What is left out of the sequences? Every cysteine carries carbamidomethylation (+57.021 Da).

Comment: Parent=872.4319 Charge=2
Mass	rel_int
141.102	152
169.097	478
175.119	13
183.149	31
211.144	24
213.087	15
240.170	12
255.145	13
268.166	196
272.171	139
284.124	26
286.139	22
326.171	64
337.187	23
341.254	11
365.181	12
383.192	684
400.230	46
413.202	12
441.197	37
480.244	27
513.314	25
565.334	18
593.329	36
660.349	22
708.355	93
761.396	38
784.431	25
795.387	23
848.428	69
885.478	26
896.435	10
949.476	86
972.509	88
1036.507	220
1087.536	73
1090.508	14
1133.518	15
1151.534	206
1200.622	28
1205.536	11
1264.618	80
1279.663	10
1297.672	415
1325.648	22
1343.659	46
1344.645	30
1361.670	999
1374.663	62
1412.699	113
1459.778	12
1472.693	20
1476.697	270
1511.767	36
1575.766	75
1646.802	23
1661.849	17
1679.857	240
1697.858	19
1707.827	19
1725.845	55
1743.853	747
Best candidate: PAVDPLDSTSTM[Oxidation]LQPR, firm
Modifications: oxidation on M12
Mass error: -0.9 ppm
Matched intensity: 92%
Cleavage: one end was not made by the enzyme
Order not fixed by the main ion series: none
Ion assignments:
* 175.12 = y1+
* 272.17 = y2+
* 400.23 = y3+
* 513.31 = y4+
* 660.35 = y5+
* 761.40 = y6+
* 848.43 = y7+
* 949.48 = y8+
* 1036.51 = y9+
* 1151.53 = y10+
* 1264.62 = y11+
* 1361.67 = y12+
* 1476.70 = y13+
* 1575.77 = y14+
* 1646.80 = y15+
* 169.10 = b2+
* 268.17 = b3+
* 383.19 = b4+
* 480.24 = b5+
* 593.33 = b6+
* 708.36 = b7+
* 795.39 = b8+
* 896.44 = b9+
* 1344.65 = b13+
* 1472.69 = b14+
* 255.15 = y2-NH3+
* 784.43 = y7-CH4SO+
* 885.48 = y8-CH4SO+
* 972.51 = y9-CH4SO+
* 1087.54 = y10-CH4SO+
* 1133.52 = y10-H2O+
* 1200.62 = y11-CH4SO+
* 1297.67 = y12-CH4SO+
* 1343.66 = y12-H2O+
* 1412.70 = y13-CH4SO+
* 1511.77 = y14-CH4SO+
* 365.18 = b4-H2O+
* 141.10 = a2+
* 240.17 = a3+
* 565.33 = a6+
* 1743.85 = parent+
* 183.15 = internal PL-CO
* 211.14 = internal PL
* 213.09 = internal DP
* 286.14 = internal AVD
* 326.17 = internal DPL
* 413.20 = internal PLDS
* 441.20 = internal DPLD

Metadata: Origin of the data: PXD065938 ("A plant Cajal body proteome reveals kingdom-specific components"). Organism(s): Nicotiana benthamiana. Conditions of this sample: material: leaf nuclear fractions and isolated Cajal bodies; extract: fluorescence-activated sorted nuclei and particles, crosslink reversed; method: label-free, Orbitrap Exploris 480, top20 HCD; pooled peak list. Digest: trypsin. Processing: isotope clusters collapsed and converted to charge 1; other peaks left as measured.